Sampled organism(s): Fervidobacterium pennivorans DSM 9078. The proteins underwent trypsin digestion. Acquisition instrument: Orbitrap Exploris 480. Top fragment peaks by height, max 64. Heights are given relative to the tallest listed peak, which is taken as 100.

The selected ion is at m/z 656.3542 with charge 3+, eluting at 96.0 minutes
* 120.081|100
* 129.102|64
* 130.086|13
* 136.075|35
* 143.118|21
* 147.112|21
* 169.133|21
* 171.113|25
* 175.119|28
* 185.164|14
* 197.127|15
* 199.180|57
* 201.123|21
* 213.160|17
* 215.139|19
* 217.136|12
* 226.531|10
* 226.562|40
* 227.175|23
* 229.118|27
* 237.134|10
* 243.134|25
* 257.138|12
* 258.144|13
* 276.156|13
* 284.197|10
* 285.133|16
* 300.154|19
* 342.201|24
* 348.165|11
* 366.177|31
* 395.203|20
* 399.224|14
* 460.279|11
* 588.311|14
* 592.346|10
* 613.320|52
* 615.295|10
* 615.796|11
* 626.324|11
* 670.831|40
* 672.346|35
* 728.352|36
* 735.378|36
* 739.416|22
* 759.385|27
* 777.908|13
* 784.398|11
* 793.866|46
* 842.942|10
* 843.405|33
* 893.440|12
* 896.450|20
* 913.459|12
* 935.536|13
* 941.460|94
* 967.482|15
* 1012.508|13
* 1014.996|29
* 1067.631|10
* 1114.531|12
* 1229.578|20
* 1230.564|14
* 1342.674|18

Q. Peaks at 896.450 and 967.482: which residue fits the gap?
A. Taking the difference yields 71.032, in agreement with alanine (A), residue mass 71.037.

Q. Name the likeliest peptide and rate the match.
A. LGIEVIIDFAHSPDALEK 0.99

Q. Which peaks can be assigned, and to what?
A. 147.112: y1, 276.156: y2, 460.279: y4, 672.346: y6, 759.385: y7, 896.450: y8, 967.482: y9, 1114.531: y10, 1229.578: y11, 615.295: y11 2+, 1342.674: y12, 777.908: y14 2+, 171.113: b2, 284.197: b3, 129.102: y1-H2O, 130.086: y1-NH3, 258.144: y2-H2O, 143.118: a2, 300.154: int GIE, 342.201: int IEV, 399.224: int GIEV, 120.081: imm(F), 615.796: y11 2+ 13C

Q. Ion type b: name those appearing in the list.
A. b2 and b3.

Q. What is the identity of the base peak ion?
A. That's imm(F) at m/z 120.081, in other words the immonium ion of phenylalanine.

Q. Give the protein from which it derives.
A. UDP-N-acetylmuramyl-tripeptide synthetase (murE, H9UAV4), residues 343 to 360.

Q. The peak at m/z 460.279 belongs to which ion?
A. The ion y4 gives the peak at m/z 460.279; it corresponds to the last 4 residues (ALEK), charge 1+.